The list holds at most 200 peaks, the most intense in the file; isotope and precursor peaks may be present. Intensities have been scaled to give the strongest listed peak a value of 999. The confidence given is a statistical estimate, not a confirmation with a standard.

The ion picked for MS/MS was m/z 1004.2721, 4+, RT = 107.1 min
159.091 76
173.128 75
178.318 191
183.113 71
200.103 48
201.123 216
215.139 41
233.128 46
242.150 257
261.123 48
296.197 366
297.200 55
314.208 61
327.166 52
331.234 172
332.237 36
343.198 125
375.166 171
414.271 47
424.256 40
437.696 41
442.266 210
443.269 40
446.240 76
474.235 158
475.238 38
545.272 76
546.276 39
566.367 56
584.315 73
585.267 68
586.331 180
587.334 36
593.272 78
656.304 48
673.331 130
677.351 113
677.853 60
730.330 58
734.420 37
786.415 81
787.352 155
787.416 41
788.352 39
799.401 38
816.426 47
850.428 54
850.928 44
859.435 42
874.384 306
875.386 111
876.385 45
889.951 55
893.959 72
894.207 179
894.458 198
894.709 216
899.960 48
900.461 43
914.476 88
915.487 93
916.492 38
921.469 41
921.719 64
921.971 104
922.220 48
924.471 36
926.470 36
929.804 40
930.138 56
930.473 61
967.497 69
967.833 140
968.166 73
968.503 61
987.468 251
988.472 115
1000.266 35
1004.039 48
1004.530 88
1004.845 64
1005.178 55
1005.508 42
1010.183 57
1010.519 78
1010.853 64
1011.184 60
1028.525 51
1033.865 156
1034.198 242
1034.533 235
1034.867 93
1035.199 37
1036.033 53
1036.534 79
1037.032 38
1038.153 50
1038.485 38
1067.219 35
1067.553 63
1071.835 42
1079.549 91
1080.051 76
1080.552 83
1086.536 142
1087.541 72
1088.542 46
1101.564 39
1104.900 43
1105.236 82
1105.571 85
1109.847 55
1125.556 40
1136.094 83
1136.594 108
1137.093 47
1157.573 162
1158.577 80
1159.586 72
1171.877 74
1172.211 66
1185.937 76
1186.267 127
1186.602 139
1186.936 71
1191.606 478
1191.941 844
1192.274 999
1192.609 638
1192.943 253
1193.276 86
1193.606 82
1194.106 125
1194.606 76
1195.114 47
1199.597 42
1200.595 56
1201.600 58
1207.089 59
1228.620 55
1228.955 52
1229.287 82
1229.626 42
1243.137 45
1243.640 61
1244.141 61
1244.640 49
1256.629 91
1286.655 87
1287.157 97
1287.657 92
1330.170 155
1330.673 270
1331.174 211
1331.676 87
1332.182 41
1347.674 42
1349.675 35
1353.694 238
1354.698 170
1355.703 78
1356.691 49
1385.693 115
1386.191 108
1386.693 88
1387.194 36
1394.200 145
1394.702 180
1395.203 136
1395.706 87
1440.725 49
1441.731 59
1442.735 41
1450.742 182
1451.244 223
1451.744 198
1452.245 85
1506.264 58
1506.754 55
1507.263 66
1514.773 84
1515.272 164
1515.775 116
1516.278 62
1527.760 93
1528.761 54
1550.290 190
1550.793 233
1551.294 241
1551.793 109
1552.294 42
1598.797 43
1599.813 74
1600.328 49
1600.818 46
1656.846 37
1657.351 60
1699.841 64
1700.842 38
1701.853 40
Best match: VTLQPYNVAQLQSSVDLSGSKVTASSPVAVLSGHSC(cam)AQK
Confidence: confident
Alternative assignments: nothing close
Precursor mass error: +1.6 ppm; Cleavages seen: 28 of 38
Peak annotations: 1192.274: y(35)^3+ 13C2, 1191.941: y(35)^3+ 13C, 1192.609: y(35)^3+ 13C3, 1191.606: y(35)^3+, 296.197: b(3)-H2O, 874.384: y(8), 1330.673: y(27)^2+ 13C, 242.150: internal-LQ, 987.468: y(9), 1034.198: y(31)^3+ 13C, 1551.294: y(31)^2+ 13C2, 1353.694: y(13), 1034.533: y(31)^3+ 13C2, 1550.793: y(31)^2+ 13C, 1451.244: y(29)^2+ 13C, 201.123: b(2), 1331.174: y(27)^2+ 13C2, 442.266: b(4), 1451.744: y(29)^2+ 13C2, 1550.290: y(31)^2+, 1450.742: y(29)^2+, 1394.702: y(28)^2+ 13C, 375.166: internal-PYN, 1354.698: y(13) 13C, 1515.272: y(30)^2+ 13C, 1157.573: y(11), 474.235: internal-PYNV, 1033.865: y(31)^3+, 787.352: y(7), 1330.170: y(27)^2+, 1394.200: y(28)^2+, 1086.536: y(10), 967.833: y(29)^3+ 13C, 1395.203: y(28)^2+ 13C2, 673.331: internal-PYNVAQ, 343.198: internal-TLQ, 1515.775: y(30)^2+ 13C2, 1385.693: y(28)-NH3^2+, 988.472: y(9) 13C, 677.351: y(13)^2+, 875.386: y(8) 13C, 1551.793: y(31)^2+ 13C3, 1136.594: y(23)^2+ 13C, 1386.191: y(28)-NH3^2+ 13C, 1287.157: y(26)^2+ 13C, 915.487: b(8), 1527.760: y(15), 1034.867: y(31)^3+ 13C3, 1287.657: y(26)^2+ 13C2, 1079.549: y(22)^2+, 1386.693: y(28)-NH3^2+ 13C2, 1331.676: y(27)^2+ 13C3, 1286.655: y(26)^2+, 1395.706: y(28)^2+ 13C3, 1105.571: y(33)^3+ 13C2, 1452.245: y(29)^2+ 13C3, 1514.773: y(30)^2+, 1080.552: y(22)^2+ 13C2, 1136.094: y(23)^2+, 1105.236: y(33)^3+ 13C, 1158.577: y(11) 13C, 1036.534: y(21)^2+ 13C, 1355.703: y(13) 13C2, 593.272: y(5), 1010.519: y(30)^3+ 13C, 545.272: internal-PYNVA, 1080.051: y(22)^2+ 13C, 173.128: a(2), 1599.813: y(32)^2+, 968.166: y(29)^3+ 13C2, 1087.541: y(10) 13C, 1159.586: y(11) 13C2, 183.113: b(2)-H2O, 967.497: y(29)^3+, 1507.263: y(30)-NH3^2+ 13C2, 1699.841: y(17), 1010.853: y(30)^3+ 13C2, 1516.278: y(30)^2+ 13C3, 1244.141: y(25)^2+ 13C2, 314.208: b(3), 1243.640: y(25)^2+ 13C, 930.473: y(28)^3+ 13C2, 968.503: y(29)^3+ 13C3, 1657.351: y(33)^2+ 13C, 677.853: y(13)^2+ 13C, 1011.184: y(30)^3+ 13C3, 1441.731: y(29)-H2O^2+, 1506.264: y(30)-NH3^2+, 730.330: y(6), 1010.183: y(30)^3+, 930.138: y(28)^3+ 13C, 1506.754: y(30)-NH3^2+ 13C, 297.200: b(3)-H2O 13C, 1528.761: y(15) 13C, 850.428: y(17)^2+, 1036.033: y(21)^2+, 1244.640: y(25)^2+ 13C3, 1600.328: y(32)^2+ 13C, 1440.725: y(14), 200.103: internal-AQ, 261.123: internal-PY, 899.960: y(18)^2+, 414.271: a(4), 1137.093: y(23)^2+ 13C2, 816.426: b(7), 1600.818: y(32)^2+ 13C2, 1088.542: y(10) 13C2, 233.128: internal-PY-CO, 1243.137: y(25)^2+, 876.385: y(8) 13C2, 850.928: y(17)^2+ 13C, 1598.797: y(16), 1104.900: y(33)^3+, 900.461: y(18)^2+ 13C, 215.139: internal-TL, 437.696: y(8)^2+, 1701.853: y(17) 13C2, 443.269: b(4) 13C, 929.804: y(28)^3+, 424.256: b(4)-H2O, 546.276: internal-PYNVA 13C, 788.352: y(7) 13C, 916.492: b(8) 13C, 475.238: internal-PYNV 13C, 1700.842: y(17) 13C, 1037.032: y(21)^2+ 13C2, 799.401: b(7)-NH3, 1656.846: y(33)^2+, 1387.194: y(28)-NH3^2+ 13C3

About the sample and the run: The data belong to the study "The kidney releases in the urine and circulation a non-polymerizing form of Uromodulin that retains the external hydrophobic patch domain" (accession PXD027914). The sample derives from Homo sapiens. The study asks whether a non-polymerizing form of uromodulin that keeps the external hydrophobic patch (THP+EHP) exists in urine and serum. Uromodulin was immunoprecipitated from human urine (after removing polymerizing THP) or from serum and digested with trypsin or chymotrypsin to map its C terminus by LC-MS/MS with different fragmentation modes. Sample conditions: method: Orbitrap Fusion Lumos, trypsin digest, EThcD. Digestion: trypsin. MS/MS fragmentation: HCD.